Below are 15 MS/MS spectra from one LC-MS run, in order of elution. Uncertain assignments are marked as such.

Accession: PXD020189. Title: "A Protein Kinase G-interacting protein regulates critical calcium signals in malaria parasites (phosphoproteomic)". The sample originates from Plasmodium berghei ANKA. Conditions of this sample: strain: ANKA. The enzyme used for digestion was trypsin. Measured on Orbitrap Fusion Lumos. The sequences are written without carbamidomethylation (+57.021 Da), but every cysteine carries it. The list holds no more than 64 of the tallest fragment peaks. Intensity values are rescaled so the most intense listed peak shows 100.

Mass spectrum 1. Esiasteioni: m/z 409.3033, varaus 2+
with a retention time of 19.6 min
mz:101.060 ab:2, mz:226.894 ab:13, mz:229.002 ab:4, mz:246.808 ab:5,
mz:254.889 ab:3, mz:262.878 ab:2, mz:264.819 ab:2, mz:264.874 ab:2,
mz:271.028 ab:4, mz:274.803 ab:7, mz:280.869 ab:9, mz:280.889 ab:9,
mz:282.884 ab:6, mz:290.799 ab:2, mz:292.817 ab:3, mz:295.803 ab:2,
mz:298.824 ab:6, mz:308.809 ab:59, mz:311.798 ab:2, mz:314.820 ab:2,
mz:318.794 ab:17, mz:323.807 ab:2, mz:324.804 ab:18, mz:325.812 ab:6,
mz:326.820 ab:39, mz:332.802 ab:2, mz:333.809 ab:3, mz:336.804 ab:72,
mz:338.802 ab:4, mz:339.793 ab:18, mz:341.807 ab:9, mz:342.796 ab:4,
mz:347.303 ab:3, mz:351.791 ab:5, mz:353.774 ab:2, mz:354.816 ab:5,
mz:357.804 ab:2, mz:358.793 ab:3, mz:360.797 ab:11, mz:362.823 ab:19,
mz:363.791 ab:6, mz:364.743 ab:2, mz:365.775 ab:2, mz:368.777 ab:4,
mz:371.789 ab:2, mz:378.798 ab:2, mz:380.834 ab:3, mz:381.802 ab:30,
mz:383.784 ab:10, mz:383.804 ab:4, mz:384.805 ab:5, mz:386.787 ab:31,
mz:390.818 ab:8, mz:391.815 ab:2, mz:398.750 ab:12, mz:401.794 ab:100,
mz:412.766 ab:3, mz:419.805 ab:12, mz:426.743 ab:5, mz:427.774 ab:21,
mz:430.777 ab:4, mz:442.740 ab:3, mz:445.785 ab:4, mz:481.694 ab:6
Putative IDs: unassigned
Observed mass: 816.592 Da

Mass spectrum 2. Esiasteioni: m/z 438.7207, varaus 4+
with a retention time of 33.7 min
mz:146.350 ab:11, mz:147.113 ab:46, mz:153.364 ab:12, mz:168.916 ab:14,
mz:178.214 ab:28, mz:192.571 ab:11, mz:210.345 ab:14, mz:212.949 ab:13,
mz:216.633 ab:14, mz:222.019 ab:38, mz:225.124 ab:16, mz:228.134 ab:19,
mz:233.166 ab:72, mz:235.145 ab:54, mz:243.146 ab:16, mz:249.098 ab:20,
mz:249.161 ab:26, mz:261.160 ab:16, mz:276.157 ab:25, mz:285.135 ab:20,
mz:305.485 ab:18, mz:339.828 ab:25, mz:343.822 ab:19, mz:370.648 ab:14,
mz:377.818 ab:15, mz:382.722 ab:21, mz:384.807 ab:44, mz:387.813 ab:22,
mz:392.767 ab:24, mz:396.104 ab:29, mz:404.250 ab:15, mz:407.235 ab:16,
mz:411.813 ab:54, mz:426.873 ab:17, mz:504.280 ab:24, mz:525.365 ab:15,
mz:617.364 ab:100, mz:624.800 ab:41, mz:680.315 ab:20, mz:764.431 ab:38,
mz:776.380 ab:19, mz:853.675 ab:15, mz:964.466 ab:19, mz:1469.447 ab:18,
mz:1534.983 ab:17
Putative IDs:
  IYVQHFSTDQEKEK [good]
Chemical formula: C78H118N20O26
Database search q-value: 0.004
Observed mass: 1750.854 Da
Labelled peaks: 147.113 = y1; 249.161 = a2; 276.157 = y2; 404.250 = y3; 504.280 = b4; 624.800 = y10^2+; 680.315 = y11-NH3^2+; 776.380 = y6; 964.466 = y8

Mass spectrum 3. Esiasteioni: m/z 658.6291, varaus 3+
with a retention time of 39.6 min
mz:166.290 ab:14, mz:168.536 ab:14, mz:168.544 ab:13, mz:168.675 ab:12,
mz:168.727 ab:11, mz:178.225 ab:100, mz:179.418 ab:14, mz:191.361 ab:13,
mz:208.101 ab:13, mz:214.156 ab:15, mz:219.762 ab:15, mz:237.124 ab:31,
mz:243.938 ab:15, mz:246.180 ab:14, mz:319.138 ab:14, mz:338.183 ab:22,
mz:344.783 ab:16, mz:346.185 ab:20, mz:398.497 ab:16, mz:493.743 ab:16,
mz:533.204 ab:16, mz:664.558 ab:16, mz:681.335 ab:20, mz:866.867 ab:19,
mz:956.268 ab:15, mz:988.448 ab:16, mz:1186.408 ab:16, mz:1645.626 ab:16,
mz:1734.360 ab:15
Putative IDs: no confident match
Observed mass: 1972.865 Da

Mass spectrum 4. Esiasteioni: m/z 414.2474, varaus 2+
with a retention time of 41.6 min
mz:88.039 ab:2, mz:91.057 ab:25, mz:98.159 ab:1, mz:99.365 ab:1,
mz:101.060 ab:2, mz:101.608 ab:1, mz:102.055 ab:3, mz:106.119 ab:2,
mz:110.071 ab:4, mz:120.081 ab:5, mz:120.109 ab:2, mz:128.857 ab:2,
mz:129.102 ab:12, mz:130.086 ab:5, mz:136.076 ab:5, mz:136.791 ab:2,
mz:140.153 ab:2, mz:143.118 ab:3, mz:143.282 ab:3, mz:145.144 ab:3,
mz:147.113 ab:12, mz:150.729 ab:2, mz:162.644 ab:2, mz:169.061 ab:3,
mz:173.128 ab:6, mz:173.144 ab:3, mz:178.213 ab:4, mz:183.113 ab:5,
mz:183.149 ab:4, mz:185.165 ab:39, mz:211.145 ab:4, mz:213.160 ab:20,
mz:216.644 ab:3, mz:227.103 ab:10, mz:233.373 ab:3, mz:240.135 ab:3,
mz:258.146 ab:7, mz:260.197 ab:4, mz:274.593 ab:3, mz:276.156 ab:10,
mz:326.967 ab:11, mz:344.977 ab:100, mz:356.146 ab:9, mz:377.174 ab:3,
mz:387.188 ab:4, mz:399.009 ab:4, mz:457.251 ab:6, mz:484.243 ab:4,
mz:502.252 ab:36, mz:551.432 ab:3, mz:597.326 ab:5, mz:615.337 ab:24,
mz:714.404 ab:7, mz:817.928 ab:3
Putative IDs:
  IVLPEEK [good]
Chemical formula: C38H66N8O12
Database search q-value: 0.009
Observed mass: 826.480 Da
Labelled peaks: 102.055 = immonium E; 129.102 = y1-H2O; 130.086 = y1-NH3; 147.113 = y1; 185.165 = a2; 213.160 = b2; 258.146 = y2-H2O; 276.156 = y2; 356.146 = internal PEE; 387.188 = y3-H2O; 484.243 = y4-H2O; 502.252 = y4; 597.326 = y5-H2O; 615.337 = y5; 714.404 = y6

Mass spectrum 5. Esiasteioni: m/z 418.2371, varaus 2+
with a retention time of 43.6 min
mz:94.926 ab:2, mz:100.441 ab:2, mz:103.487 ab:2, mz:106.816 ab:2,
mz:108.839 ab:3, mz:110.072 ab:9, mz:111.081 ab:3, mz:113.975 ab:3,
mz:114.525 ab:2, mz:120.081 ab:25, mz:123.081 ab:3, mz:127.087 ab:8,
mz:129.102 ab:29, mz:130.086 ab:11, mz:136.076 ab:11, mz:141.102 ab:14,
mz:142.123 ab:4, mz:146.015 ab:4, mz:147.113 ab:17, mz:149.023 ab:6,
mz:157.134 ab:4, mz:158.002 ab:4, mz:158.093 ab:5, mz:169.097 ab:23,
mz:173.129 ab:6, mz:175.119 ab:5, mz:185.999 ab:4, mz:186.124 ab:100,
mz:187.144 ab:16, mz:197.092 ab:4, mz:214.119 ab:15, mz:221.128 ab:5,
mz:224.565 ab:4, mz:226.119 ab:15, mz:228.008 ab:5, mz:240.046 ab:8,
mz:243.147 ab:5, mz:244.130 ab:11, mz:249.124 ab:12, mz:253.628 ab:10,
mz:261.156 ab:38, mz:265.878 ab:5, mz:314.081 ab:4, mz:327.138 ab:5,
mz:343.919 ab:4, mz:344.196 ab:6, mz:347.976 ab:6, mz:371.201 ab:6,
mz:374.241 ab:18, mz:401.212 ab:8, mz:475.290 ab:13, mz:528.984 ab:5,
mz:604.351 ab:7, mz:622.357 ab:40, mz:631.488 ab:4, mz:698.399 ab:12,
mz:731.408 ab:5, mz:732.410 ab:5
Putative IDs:
  NVFTINK [good]
Chemical formula: C38H62N10O11
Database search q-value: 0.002
Observed mass: 834.460 Da
Labelled peaks: 120.081 = immonium F; 129.102 = y1-H2O; 130.086 = y1-NH3; 147.113 = y1; 186.124 = a2; 197.092 = b2-NH3; 214.119 = b2; 221.128 = internal FT-CO; 243.147 = y2-H2O; 244.130 = y2-NH3; 249.124 = internal FT; 261.156 = y2; 374.241 = y3; 475.290 = y4; 604.351 = y5-H2O; 622.357 = y5

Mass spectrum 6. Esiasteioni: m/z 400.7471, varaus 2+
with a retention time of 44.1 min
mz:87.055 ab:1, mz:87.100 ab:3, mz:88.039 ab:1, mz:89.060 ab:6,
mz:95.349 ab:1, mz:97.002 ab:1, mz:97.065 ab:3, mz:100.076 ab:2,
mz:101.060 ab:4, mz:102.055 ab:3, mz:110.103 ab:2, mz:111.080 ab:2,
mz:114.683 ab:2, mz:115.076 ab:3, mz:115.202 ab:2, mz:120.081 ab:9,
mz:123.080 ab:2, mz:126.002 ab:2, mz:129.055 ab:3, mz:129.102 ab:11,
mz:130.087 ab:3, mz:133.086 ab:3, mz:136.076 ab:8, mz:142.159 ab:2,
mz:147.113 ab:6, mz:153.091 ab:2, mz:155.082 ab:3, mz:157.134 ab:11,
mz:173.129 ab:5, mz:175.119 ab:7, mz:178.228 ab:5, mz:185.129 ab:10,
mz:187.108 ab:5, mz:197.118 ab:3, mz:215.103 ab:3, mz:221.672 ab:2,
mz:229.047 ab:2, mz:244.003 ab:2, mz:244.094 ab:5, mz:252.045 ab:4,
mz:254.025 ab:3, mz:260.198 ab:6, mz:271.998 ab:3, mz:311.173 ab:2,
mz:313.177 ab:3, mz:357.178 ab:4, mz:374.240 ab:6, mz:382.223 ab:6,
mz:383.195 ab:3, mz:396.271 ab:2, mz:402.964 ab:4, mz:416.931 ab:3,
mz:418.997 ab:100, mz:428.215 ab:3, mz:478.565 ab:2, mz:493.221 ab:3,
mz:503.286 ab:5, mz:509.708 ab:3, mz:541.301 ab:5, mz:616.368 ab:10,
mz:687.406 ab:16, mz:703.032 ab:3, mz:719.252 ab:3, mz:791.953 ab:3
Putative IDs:
  IAIENLK [good]
  LAIENLK [speculative]
Chemical formula: C36H65N9O11
Observed mass: 799.480 Da
Labelled peaks, assuming the first: 87.055 = immonium N; 102.055 = immonium E; 129.102 = y1-H2O; 130.087 = y1-NH3; 147.113 = y1; 157.134 = a2; 185.129 = b2; 260.198 = y2; 357.178 = internal IEN; 374.240 = y3; 428.215 = internal AIEN; 503.286 = y4; 541.301 = b5; 616.368 = y5; 687.406 = y6

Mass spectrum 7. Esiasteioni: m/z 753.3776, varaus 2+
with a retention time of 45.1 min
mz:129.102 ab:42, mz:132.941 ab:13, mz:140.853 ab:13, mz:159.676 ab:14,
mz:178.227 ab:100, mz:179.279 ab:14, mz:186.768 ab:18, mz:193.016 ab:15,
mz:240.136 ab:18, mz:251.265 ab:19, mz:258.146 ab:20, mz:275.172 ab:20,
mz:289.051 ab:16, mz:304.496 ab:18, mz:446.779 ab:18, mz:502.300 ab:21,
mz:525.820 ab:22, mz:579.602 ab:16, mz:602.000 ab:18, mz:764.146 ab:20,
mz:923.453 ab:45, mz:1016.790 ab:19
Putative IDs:
  [Gln->pyro-Glu]-QLTEKYEENIQK [good]
Chemical formula: C66H104N16O24
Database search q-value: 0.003
Observed mass: 1504.741 Da
Labelled peaks: 129.102 = y1-H2O; 258.146 = y2-NH3; 275.172 = y2; 502.300 = y4; 923.453 = y7

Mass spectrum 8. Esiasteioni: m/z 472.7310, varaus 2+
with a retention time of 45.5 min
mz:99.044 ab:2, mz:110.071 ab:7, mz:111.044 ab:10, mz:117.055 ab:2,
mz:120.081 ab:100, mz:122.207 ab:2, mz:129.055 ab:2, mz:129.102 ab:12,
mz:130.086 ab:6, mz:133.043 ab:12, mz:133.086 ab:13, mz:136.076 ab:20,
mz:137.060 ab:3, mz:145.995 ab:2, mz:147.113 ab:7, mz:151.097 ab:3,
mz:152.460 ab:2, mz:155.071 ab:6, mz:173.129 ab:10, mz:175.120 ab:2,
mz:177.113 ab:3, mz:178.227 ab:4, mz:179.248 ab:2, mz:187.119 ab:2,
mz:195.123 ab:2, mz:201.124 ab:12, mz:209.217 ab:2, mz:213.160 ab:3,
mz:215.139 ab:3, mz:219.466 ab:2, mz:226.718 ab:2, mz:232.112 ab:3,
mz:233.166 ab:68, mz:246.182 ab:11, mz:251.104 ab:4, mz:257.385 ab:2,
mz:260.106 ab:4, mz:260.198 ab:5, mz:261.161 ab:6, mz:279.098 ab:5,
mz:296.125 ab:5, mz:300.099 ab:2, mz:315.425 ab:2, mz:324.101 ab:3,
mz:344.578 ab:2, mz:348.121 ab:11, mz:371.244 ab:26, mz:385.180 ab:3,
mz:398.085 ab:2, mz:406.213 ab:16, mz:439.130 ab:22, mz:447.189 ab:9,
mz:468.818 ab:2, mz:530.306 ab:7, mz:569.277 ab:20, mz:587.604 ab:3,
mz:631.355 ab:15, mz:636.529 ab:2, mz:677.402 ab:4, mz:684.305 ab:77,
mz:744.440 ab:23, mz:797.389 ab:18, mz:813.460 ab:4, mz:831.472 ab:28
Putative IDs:
  FIDYCVK [good]
Chemical formula: C44H65N9O12S
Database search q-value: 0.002
Observed mass: 943.447 Da
Labelled peaks: 120.081 = immonium F; 129.102 = y1-H2O; 130.086 = y1-NH3; 133.043 = immonium C(cam); 136.076 = immonium Y; 147.113 = y1; 232.112 = internal CV-CO; 233.166 = a2; 246.182 = y2; 251.104 = internal DY-CO; 260.106 = internal CV; 261.161 = b2; 279.098 = internal DY; 324.101 = internal YC; 406.213 = y3; 439.130 = internal DYC; 569.277 = y4; 684.305 = y5; 797.389 = y6
Apparently also in the isolation window: ISLTQNLR [z=2] - 175.120 = y1; 201.124 = b2; 530.306 = y4; 631.355 = y5; 744.440 = y6; 831.472 = y7

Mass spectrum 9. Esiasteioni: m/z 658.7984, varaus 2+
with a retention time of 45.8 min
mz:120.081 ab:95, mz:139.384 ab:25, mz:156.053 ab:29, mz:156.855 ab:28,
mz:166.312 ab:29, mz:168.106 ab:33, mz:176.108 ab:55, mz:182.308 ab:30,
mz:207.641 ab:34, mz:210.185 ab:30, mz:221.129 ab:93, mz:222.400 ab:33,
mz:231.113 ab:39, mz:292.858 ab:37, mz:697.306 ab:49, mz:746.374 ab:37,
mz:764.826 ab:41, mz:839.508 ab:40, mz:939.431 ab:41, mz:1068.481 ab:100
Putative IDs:
  FTEEIEEYEK [good]
Chemical formula: C59H85N11O23
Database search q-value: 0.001
Observed mass: 1315.582 Da
Labelled peaks: 120.081 = immonium F; 221.129 = a2; 231.113 = b2-H2O; 697.306 = y5; 939.431 = y7; 1068.481 = y8

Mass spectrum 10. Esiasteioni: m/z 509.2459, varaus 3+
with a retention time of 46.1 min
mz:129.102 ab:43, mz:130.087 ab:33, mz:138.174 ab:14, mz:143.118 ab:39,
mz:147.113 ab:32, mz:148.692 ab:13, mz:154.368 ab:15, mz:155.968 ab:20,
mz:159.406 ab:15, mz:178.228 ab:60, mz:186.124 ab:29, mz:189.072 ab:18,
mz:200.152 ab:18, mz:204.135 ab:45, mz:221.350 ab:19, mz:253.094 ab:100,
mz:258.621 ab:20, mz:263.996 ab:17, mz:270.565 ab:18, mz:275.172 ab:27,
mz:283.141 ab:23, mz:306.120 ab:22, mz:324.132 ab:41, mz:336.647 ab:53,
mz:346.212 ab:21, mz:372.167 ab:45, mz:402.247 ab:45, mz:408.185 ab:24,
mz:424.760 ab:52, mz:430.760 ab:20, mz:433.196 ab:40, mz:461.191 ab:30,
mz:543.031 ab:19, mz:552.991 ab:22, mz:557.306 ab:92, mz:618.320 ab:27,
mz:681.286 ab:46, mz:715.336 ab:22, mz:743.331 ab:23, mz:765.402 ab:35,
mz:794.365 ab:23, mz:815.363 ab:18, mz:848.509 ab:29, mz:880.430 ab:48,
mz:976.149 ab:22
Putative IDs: unidentified
Observed mass: 1524.716 Da

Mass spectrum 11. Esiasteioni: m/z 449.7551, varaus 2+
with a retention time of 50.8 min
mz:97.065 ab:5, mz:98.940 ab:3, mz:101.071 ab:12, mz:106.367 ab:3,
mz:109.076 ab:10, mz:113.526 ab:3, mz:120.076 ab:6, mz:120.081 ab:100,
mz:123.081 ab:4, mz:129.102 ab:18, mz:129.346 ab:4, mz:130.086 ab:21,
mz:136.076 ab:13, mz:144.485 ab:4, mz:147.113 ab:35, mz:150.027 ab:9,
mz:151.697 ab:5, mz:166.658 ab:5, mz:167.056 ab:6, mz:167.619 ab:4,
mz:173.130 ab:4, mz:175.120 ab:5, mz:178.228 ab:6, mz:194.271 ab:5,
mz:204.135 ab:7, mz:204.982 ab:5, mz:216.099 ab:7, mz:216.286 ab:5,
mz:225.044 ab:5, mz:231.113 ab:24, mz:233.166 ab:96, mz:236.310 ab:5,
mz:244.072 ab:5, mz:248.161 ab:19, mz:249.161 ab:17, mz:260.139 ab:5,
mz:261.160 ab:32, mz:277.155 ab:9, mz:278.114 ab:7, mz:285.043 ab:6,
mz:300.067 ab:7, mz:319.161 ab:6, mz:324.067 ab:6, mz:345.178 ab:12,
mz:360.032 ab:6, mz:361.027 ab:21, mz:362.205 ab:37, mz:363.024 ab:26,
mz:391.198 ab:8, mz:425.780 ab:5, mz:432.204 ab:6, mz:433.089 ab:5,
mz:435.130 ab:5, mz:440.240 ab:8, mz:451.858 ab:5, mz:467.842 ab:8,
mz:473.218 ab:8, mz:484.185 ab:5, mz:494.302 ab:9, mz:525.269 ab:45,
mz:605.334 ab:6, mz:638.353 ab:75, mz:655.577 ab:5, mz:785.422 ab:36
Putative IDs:
  LFLYNTK [good]
Chemical formula: C44H67N9O11
Observed mass: 897.496 Da
Labelled peaks: 120.081 = immonium F; 129.102 = y1-H2O; 130.086 = y1-NH3; 136.076 = immonium Y; 147.113 = y1; 216.099 = internal NT; 233.166 = a2; 248.161 = y2; 249.161 = internal LY-CO; 261.160 = b2; 277.155 = internal LY; 278.114 = internal YN; 345.178 = y3-NH3; 362.205 = y3; 391.198 = internal LYN; 525.269 = y4; 638.353 = y5; 785.422 = y6

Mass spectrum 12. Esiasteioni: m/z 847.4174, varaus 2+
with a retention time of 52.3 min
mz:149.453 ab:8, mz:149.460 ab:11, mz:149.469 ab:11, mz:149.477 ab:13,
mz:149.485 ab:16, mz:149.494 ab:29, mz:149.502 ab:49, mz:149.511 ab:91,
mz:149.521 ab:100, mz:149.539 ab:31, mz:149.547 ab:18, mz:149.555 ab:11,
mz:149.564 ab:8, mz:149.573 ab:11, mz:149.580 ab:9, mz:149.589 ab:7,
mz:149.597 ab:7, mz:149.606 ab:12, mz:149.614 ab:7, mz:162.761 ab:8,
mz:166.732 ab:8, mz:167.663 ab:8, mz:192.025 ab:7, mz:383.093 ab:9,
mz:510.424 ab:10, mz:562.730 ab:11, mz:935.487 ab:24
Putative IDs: no reliable match
Observed mass: 1692.820 Da

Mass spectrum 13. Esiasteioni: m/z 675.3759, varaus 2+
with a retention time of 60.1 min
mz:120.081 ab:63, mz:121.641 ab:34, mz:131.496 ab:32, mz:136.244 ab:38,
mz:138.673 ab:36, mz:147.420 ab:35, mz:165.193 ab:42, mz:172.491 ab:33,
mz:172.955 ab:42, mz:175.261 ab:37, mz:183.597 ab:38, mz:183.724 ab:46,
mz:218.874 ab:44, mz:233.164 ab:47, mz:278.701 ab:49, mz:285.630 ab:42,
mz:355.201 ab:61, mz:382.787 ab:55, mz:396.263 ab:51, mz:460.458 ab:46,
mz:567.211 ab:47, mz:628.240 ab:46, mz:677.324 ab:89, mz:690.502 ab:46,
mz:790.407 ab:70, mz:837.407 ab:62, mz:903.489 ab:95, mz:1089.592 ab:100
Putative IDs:
  FLSVLLSSQNNK [good]
Chemical formula: C60H100N16O19
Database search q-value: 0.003
Observed mass: 1348.737 Da
Labelled peaks: 120.081 = immonium F; 233.164 = a2; 677.324 = y6; 790.407 = y7; 903.489 = y8; 1089.592 = b10

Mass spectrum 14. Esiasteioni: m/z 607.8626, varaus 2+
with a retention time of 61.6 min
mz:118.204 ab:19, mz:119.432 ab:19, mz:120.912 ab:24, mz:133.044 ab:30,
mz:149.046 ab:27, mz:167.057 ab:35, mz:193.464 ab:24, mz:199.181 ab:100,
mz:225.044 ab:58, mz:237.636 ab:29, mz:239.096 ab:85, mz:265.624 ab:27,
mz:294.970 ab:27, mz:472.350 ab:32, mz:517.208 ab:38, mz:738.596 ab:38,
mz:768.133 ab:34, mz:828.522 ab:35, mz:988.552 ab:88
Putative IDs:
  IICNEIVLLK [good]
Chemical formula: C55H99N13O15S
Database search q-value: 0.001
Observed mass: 1213.711 Da
Labelled peaks: 133.044 = immonium C(cam); 199.181 = a2; 472.350 = y4; 517.208 = internal ICNE; 828.522 = y7; 988.552 = y8

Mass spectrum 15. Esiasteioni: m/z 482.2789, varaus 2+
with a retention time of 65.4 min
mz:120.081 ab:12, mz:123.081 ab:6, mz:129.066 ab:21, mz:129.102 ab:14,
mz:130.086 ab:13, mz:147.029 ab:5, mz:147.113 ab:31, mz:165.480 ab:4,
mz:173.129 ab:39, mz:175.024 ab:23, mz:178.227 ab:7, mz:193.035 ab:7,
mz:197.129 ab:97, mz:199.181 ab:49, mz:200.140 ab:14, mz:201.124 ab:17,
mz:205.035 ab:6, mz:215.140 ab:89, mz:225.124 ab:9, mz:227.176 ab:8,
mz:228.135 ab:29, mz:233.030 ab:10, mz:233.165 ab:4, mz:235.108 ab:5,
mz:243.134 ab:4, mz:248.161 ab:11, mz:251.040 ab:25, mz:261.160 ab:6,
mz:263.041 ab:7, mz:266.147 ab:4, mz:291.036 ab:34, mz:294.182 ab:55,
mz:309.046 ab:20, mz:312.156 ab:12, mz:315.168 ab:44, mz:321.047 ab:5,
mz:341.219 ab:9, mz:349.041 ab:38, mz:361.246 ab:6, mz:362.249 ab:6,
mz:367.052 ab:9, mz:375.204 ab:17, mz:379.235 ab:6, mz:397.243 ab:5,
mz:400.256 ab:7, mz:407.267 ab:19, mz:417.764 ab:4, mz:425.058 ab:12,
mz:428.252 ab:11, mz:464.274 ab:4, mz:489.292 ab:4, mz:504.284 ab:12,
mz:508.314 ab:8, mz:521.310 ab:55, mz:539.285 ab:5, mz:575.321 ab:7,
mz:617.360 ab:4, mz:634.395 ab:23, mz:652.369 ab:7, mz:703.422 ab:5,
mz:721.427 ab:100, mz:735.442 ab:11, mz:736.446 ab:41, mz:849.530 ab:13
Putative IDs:
  EISLNIFK [firm]
Chemical formula: C45H74N10O13
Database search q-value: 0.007
Observed mass: 962.543 Da
Labelled peaks: 120.081 = immonium F; 129.102 = y1-H2O; 130.086 = y1-NH3; 147.113 = y1; 215.140 = a2; 225.124 = b2-H2O; 243.134 = b2; 261.160 = y4^2+; 294.182 = y2; 312.156 = b3-H2O; 315.168 = internal SLN; 341.219 = internal LNI; 375.204 = internal NIF; 407.267 = y3; 428.252 = internal ISLN; 504.284 = y4-NH3; 521.310 = y4; 539.285 = b5-H2O; 634.395 = y5; 652.369 = b6-H2O; 703.422 = y6-H2O; 721.427 = y6